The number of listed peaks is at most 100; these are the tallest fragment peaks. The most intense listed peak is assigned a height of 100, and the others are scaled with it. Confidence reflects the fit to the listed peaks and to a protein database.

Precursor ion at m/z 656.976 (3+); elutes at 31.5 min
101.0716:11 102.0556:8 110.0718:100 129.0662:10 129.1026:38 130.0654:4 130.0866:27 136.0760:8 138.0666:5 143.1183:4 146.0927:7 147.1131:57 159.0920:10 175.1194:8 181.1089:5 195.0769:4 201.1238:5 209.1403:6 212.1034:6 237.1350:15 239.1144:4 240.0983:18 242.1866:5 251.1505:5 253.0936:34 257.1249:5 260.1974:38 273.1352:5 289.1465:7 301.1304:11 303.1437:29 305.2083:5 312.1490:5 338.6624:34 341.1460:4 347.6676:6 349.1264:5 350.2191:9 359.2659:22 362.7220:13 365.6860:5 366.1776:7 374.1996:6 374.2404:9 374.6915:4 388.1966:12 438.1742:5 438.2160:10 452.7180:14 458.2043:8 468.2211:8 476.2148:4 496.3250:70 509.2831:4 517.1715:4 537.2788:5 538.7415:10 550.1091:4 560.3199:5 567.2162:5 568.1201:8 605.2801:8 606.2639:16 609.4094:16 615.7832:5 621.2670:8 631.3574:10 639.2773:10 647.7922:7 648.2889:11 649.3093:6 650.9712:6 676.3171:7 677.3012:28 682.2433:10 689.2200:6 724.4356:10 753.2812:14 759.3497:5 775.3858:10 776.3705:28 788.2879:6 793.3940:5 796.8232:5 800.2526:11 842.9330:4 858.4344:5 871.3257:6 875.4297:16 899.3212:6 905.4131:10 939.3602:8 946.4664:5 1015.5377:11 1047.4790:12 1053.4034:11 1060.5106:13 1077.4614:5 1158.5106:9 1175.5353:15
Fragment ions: y1 = 147.1131, y2 = 260.1974, y3 = 359.2659, y4 = 496.3250, y5 = 609.4094, y5++ = 305.2083, y6 = 724.4356, y6++ = 362.7220, y7 = 875.4297, y7++ = 438.2160, y9 = 1047.4790, b2 = 257.1249, b5++ = 312.1490, b6++ = 347.6676, b7 = 793.3940, y1-H2O = 129.1026, y1-NH3 = 130.0866, y2-H2O = 242.1866, y10-H2O = 1158.5106, b2-H2O = 239.1144, b2-NH3 = 240.0983, b3-NH3 = 341.1460, b4-H2O = 468.2211, b5-H2O = 605.2801, b5-NH3 = 606.2639, b5-H2O++ = 303.1437, b6-H2O = 676.3171, b6-NH3 = 677.3012, b6-H2O++ = 338.6624, b7-H2O = 775.3858, b7-NH3 = 776.3705, b7-H2O++ = 388.1966, b8-NH3 = 905.4131, b8-H2O++ = 452.7180, b10-NH3 = 1077.4614, b10-H2O++ = 538.7415, b14-H2O++ = 796.8232, a1 = 101.0716, precursor-H2O+++ = 650.9712, int(HV-CO) = 209.1403, int(HV) = 237.1350, int(IH) = 251.1505, int(IHV) = 350.2191, int(DIH) = 366.1776, int(C[Trioxidation]DIH) = 517.1715, Imm-E = 102.0556, Imm-H = 110.0718
Call: QQTQHAVEGDC[Trioxidation]DIHVLK
Confidence: 90%
Mods: trioxidation on C11
Chemical formula: C80H129N25O31S
Matched intensity: 66%
Bond coverage: 12 of 16
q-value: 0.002
Protein match: Alpha-2-HS-glycoprotein (AHSG, P12763)
Position in protein: 104-120
Observed mass: 1967.906 Da
Residues the ladder does not order: T3-H5, G9-D10

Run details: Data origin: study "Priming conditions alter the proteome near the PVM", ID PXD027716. Source species: Mus musculus. Recorded for this sample: strain: T. gondii ME49 expressing GFP and luciferase; material: bone marrow-derived dendritic cells; treatment: Toxoplasma gondii infection; time: 2 h post-infection. The peptides come from proteins digested with trypsin. Data were collected with HCD fragmentation on Q Exactive HF.